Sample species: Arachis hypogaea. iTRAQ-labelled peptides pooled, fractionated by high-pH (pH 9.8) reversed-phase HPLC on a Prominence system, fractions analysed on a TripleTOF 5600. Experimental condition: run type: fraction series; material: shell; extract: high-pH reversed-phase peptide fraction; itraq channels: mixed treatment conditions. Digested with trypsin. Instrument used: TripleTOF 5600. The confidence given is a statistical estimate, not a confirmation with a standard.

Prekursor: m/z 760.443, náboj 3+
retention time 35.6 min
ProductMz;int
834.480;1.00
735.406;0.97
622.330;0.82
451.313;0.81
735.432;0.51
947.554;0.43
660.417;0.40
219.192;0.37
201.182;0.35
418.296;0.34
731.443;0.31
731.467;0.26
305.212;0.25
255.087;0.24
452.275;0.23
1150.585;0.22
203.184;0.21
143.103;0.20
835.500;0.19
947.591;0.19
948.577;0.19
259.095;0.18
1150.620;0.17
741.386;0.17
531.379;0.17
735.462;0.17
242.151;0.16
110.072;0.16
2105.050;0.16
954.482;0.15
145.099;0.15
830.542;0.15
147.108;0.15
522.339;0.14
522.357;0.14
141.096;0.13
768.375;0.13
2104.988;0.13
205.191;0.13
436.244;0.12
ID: (itraq8)-TSELVLLQINEGNIK(itraq8) (prob. 0.90)
Modified residues: an iTRAQ 8-plex tag on the N-terminus and an iTRAQ 8-plex tag on K15
Formula: C87[13C]14H175N25[15N]2O31
Monoisotopic mass: 2278.3358 Da
Intensity explained: 39%
Backbone bonds with an ion: 6 of 14
Fragment ions: 451.313 y1, 735.462 y4, 622.330 b3, 735.406 b4, 834.480 b5, 947.554 b6, 305.212 whole tag